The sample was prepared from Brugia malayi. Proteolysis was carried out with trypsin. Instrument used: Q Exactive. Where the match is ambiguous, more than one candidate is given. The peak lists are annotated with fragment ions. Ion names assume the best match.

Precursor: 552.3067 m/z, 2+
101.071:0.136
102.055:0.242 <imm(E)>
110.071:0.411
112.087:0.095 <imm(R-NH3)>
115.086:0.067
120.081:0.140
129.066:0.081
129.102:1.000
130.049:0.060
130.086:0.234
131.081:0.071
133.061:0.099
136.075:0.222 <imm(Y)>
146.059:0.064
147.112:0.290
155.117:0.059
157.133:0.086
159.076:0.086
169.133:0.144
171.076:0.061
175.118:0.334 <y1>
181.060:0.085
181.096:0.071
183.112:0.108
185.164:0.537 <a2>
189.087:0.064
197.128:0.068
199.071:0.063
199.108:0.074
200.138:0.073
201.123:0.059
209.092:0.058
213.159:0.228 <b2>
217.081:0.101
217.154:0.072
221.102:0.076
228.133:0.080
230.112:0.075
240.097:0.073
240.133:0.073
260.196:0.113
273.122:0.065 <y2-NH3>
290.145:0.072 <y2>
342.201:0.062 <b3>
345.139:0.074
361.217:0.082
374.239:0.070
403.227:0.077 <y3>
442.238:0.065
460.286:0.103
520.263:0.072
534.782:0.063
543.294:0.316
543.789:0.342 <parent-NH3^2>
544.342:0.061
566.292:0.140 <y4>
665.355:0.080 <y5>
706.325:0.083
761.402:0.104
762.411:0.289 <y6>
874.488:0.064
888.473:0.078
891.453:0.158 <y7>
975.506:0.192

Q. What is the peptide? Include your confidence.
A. IVEPVYIDR
Confidence: 0.99
Next best: none close

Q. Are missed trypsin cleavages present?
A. None were missed.

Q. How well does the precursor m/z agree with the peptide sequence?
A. Computed m/z 552.3084, giving -3.1 ppm error.

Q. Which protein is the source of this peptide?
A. Probable glutamine--tRNA ligase (bma-qars-1, A0A0H5SG12), residues 735 to 743 (not unique: other genes encoding it, 1).